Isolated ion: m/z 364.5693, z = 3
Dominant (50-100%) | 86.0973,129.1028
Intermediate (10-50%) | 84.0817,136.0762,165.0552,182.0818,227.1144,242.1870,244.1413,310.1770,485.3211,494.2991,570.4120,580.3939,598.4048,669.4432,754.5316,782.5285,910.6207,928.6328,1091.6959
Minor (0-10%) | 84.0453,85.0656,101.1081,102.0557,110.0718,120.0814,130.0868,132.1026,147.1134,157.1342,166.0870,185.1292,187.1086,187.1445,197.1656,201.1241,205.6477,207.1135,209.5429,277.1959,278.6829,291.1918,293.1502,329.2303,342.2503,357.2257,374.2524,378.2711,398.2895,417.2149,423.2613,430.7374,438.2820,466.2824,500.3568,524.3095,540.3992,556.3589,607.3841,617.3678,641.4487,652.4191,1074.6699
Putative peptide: SRLKLAIKY
Probability correct: 75%
Lower-ranked matches: SRIKLAIKY (confidence 20%)
Mass alone cannot separate the I and L versions.
Peaks accounted for, assuming the first: y1+ at 182.0818; y2+ at 310.1770; y3+ at 423.2613; y4+ at 494.2991; y5+ at 607.3841; b2+ at 244.1413; b3+ at 357.2257; b4+ at 485.3211; b5+ at 598.4048; b6+ at 669.4432; b7+ at 782.5285; b8+ at 910.6207; y2-NH3+ at 293.1502; b2-NH3+ at 227.1144; b5-H2O+ at 580.3939; b5-NH3++ at 291.1918; b6-NH3+ at 652.4191; a3+ at 329.2303; a5+ at 570.4120; a6+ at 641.4487; a7+ at 754.5316; precursor+ at 1091.6959; internal LA-CO at 157.1342; internal LA at 185.1292; internal LK at 242.1870; internal RLK at 398.2895; imm(K-NH3) at 84.0817; imm(L/I) at 86.0973; imm(K) at 101.1081; imm(Y) at 136.0762

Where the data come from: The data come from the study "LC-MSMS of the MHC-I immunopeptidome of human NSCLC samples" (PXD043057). The sample was prepared from Homo sapiens. Sample details: material: lung tumor tissue; clinical group: non-small cell lung carcinoma; extract: MHC class I immunoprecipitation (W6/32), eluted peptides. Keep in mind that nobody digested this sample with a protease before measuring it. The data come from orbitrap.